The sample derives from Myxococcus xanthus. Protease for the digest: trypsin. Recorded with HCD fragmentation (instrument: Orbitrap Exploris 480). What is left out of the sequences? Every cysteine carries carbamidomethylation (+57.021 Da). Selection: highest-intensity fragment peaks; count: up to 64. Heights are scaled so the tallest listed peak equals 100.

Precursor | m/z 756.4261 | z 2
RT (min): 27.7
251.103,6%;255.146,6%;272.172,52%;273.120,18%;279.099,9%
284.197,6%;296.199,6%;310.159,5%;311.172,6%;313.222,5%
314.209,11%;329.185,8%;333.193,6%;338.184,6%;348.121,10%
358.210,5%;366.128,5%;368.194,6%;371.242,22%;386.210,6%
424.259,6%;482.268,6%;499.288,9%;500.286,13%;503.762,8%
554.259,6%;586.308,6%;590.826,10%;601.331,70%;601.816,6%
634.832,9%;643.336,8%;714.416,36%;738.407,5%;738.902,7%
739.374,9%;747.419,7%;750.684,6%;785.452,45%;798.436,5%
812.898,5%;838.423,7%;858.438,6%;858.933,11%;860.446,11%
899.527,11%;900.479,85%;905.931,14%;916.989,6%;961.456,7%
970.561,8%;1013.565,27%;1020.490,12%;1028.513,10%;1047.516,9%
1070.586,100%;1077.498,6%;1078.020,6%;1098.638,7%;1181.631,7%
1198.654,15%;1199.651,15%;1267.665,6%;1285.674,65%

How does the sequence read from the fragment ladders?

For precursor m/z 756.4261 and charge 2+: neutral mass 1510.838 Da.

The y ions, taken from the C-terminus, build up from water plus a proton (19.018):
y2 272.172: +253.154 = a gap that could be P + R
y3 371.242: +99.070 = V
y4 500.286: +129.044 = E
y5 601.331: +101.045 = T
y6 714.416: +113.085 = L/I
y7 785.452: +71.036 = A
y8 900.479: +115.027 = D
y9 1013.565: +113.086 = L/I
y10 1070.586: +57.021 = G
y11 1198.654: +128.068 = Q
y12 1285.674: +87.020 = S
Delta mass, final y ion to intact peptide (MH+): 226.17 = a mass that would fit L/I + L/I

Start at 1.007 (a proton) and follow the b series from the N-terminus:
b(n) 314.209: +313.202 = a stretch of undetermined residues
b(n) 499.288: +185.079 = a gap that could be A + N, or G + Q
b(n) 798.436: +299.148 = a gap that could be L/I + W

So far the sequence reads <gap 226.17>SQGLDALTEV<gap 253.154>, with masses in place of the unread parts. Each L may be isoleucine.

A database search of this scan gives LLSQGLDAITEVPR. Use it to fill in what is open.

226.17: LL, 226.168 by calculation
253.154: PR, 253.154 by calculation
Calculated mass 1510.836 Da; observed 1510.838 Da.

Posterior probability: 99%
Fragment ions: 272.172 is y(2) +PR; 371.242 is y(3) +V; 500.286 is y(4) +E; 601.331 is y(5) +T; 714.416 is y(6) +I; 785.452 is y(7) +A; 900.479 is y(8) +D; 1013.565 is y(9) +L; 1070.586 is y(10) +G; 1198.654 is y(11) +Q; 1285.674 is y(12) +S; 643.336 is y(12)++; 314.209 is b(3) +LLS; 499.288 is b(5) +QG; 798.436 is b(8) +LDA; 255.146 is y(2)-NH3; 590.826 is y(11)-H2O++; 1267.665 is y(12)-H2O; 634.832 is y(12)-NH3++; 296.199 is b(3)-H2O; 424.259 is b(4)-H2O; 747.419 is precursor-H2O++; 273.120 is int SQG; 311.172 is int LSQ-H2O; 329.185 is int LSQ; 1199.651 is y(11) M+1